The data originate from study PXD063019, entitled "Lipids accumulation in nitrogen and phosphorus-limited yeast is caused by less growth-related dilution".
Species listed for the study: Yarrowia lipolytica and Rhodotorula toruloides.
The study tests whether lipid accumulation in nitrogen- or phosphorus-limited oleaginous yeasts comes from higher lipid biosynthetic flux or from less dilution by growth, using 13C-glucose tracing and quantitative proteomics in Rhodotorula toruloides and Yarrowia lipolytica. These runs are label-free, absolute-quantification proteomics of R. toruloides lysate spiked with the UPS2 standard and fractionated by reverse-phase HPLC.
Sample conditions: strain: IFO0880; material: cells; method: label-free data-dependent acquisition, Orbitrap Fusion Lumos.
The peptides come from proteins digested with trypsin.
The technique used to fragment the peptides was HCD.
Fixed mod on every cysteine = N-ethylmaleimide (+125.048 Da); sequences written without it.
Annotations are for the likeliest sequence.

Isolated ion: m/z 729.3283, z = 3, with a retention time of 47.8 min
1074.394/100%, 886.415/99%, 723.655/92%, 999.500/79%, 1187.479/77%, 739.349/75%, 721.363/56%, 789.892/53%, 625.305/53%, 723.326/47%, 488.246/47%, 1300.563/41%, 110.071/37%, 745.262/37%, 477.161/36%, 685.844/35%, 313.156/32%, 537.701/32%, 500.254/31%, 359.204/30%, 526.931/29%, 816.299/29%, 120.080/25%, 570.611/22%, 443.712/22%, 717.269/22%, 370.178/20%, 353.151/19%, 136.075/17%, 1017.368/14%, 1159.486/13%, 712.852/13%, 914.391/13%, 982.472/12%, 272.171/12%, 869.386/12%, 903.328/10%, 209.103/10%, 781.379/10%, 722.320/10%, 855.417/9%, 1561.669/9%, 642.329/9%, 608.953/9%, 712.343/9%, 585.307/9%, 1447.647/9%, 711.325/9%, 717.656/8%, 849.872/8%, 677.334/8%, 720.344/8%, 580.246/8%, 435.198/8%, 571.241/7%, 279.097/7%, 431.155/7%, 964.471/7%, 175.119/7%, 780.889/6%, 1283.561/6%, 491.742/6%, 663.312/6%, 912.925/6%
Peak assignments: 175.12 = y1 +R | 272.17 = y2 +P | 359.20 = y3 +S | 488.25 = y4 +E | 625.31 = y5 +H | 313.16 = y5²⁺ | 739.35 = y6 +N | 370.18 = y6²⁺ | 886.42 = y7 +F | 443.71 = y7²⁺ | 999.50 = y8 +L | 500.25 = y8²⁺ | 585.31 = y10²⁺ +GI | 642.33 = y11²⁺ +N | 685.84 = y12²⁺ +S | 721.36 = y13²⁺ +A | 789.89 = y14²⁺ +H | 855.42 = y15²⁺ +M | 912.93 = y16²⁺ +D | 608.95 = y16³⁺ | 663.31 = y17³⁺ +Y | 477.16 = b4 | 745.26 = b6 +MH | 816.30 = b7 +A | 903.33 = b8 +S | 1017.37 = b9 +N | 1074.39 = b10 +G | 537.70 = b10²⁺ | 1187.48 = b11 +I | 1300.56 = b12 +L | 1561.67 = b14 +FN | 849.87 = b15²⁺ +H | 914.39 = b16²⁺ +E | 722.32 = y6-NH3 | 869.39 = y7-NH3 | 435.20 = y7-NH3²⁺ | 982.47 = y8-NH3 | 491.74 = y8-NH3²⁺ | 677.33 = y12-NH3²⁺ | 712.85 = y13-NH3²⁺ | 780.89 = y14-H2O²⁺ | 781.38 = y14-NH3²⁺ | 717.27 = a6 | 1159.49 = a11 | 723.33 = p-H2O³⁺ | 723.66 = p-NH3³⁺ | 209.10 = internal-HA | 279.10 = internal-YD | 110.07 = immonium H | 120.08 = immonium F | 136.08 = immonium Y
Assignment: [-18.0106]-ESYDMHASNGILFNHESPR
Confidence in the match: likely
Measured neutral mass: 2184.963 Da